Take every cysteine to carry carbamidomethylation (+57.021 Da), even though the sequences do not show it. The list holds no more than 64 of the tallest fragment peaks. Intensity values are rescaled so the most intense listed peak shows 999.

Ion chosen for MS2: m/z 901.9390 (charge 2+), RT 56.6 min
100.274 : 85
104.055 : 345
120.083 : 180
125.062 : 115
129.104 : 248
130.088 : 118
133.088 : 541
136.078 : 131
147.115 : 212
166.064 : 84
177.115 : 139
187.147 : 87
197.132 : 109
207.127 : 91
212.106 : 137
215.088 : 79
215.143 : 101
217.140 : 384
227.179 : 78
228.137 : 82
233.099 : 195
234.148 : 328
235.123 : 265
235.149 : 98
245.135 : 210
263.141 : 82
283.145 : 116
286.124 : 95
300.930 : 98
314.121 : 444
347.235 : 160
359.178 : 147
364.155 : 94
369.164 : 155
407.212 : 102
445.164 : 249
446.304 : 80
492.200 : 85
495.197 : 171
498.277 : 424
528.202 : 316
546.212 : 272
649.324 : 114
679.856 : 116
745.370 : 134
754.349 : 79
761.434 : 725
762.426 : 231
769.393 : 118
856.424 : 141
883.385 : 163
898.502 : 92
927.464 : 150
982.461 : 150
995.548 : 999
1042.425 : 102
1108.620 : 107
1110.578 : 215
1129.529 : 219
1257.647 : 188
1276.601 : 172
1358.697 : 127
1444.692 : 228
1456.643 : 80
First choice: MINPAFFVENQYSDK - secure
Modified residues: none
Formula: C82H119N19O25S
Error: +16.0 ppm
Intensity explained: 25%
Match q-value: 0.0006
Neutral mass: 1801.863 Da
Matched peaks: a2 = 217.140, imm. M = 104.055, y1-H2O = 129.104, y12 = 1444.692, y9 = 1129.529, y1 = 147.115, b2 = 245.135, imm. F = 120.083, y10 = 1276.601, y7 = 883.385, y8 = 982.461, b3 = 359.178, imm. Y = 136.078, y1-NH3 = 130.088, int. NPA = 283.145, y6 = 754.349

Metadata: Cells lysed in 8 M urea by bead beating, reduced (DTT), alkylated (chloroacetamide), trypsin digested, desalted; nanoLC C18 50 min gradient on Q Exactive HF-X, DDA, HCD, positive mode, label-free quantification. Conditions of this sample: material: bacterial cells; medium: meat simulation medium; time: exponential growth phase. Proteins were subjected to digestion with trypsin. Instrument: Q Exactive HF-X (fragmentation by HCD).